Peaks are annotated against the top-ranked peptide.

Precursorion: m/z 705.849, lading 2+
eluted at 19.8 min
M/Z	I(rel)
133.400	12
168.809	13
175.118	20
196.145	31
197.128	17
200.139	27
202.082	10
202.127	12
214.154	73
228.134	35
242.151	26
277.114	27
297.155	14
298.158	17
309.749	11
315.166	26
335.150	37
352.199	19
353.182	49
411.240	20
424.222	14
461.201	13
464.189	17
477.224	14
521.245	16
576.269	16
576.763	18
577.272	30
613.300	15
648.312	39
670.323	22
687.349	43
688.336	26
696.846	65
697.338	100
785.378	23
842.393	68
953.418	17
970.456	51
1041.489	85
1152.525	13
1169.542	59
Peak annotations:
mz,ion
175.12,y1
335.15,y2
464.19,y3
577.27,y4
648.31,y5
785.38,y6
842.39,y7
970.46,y8
1041.49,y9
521.25,y9++
1169.54,y10
242.15,b2
953.42,y8-NH3
477.22,y8-NH3++
1152.53,y10-NH3
576.27,y10-H2O++
576.76,y10-NH3++
352.20,b3-H2O
353.18,b3-NH3
424.22,b4-NH3
214.15,a2
696.85,parent-H2O++
697.34,parent-NH3++
Proposed sequence: QIQAQGHAIEC[+57.0215]R (prob. 0.99)
Formula: C57H95N21O19S
Theoretical neutral mass: 1409.6834 Da
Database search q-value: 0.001
From protein: Biotin carboxylase (lpg1829, Q5ZUG9)
Protein positions: 350-361
Neutral mass: 1409.683 Da
Order taken from the database: Q1-I2

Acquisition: Organisms in this study: Legionella pneumophila subsp. pneumophila and Legionella pneumophila subsp. pneumophila str. Philadelphia 1. Endogenous methylcrotonyl-CoA carboxylase from Legionella pneumophila was purified by affinity chromatography and resolved by SDS-PAGE. Excised gel bands were analysed by mass spectrometry to confirm the protein components identified in the cryo-EM structure. Recorded for this sample: strain: Philadelphia 1 (ATCC 33152); extract: StrepXT affinity purification, SDS-PAGE gel band. The proteins were cleaved with trypsin. Acquisition was done on Orbitrap Exploris 240.